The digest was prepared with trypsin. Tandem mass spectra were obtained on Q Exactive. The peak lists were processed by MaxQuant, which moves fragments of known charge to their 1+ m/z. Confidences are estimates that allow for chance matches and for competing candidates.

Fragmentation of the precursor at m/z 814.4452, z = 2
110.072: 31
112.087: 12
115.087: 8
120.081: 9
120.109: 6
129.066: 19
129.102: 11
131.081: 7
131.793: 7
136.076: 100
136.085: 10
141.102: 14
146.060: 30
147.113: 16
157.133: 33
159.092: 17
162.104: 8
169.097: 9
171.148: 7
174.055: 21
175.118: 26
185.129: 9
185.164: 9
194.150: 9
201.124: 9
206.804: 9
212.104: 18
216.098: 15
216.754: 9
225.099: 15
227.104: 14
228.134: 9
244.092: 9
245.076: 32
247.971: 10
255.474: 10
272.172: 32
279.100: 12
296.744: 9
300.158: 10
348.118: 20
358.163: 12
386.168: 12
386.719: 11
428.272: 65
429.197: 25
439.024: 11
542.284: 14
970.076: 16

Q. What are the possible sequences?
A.
1. AIDELVVVVM[Oxidation]DRPR (99%)

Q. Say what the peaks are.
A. immonium R-NH3 = 112.09, a2 = 157.13, y1 = 175.12, b2 = 185.13, y2 = 272.17, b3 = 300.16, internal IDE = 358.16, y3 = 428.27, b4 = 429.20, b5 = 542.28

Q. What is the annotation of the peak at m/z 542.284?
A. You are looking at b5 at m/z 542.284, which corresponds to the first 5 residues (AIDEL), charge 1+.

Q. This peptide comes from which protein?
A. D-fructose 1,6-bisphosphatase class 2/sedoheptulose 1,7-bisphosphatase (Synpcc7942_0505, Q31QY2), residues 165 to 178.

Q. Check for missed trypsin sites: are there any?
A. Zero missed sites.

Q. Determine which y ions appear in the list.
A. y1, y2 and y3.